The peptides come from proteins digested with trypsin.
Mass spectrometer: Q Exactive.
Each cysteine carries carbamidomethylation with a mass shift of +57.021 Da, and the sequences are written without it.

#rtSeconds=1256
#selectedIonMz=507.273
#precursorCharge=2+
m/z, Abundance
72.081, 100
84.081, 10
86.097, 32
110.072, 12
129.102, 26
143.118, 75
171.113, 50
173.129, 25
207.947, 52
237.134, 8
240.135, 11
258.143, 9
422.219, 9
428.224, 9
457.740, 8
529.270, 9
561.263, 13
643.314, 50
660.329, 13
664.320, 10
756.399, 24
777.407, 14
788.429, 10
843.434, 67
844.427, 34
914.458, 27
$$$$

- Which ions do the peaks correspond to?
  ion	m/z
y4	428.224
y5	529.270
y6	643.314
y7	756.399
y8	843.434
y8(2+)	422.219
y9	914.458
y9(2+)	457.740
b2	171.113
b3	258.143
y1-H2O	129.102
b3-H2O	240.135
a2	143.118
V immonium	72.081
K-NH3 immonium	84.081
L/I immonium	86.097
H immonium	110.072

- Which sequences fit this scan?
  #1 VASINTSGHK, almost certain

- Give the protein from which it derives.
  Glutamate decarboxylase (RAM_45505, A0A9R0P761), residues 268 to 277.

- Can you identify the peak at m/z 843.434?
  m/z 843.434 is labelled y8, which refers to the last 8 residues (SINTSGHK), charge 1+.

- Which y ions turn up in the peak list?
  y4, y5, y6, y7, y8 and y9.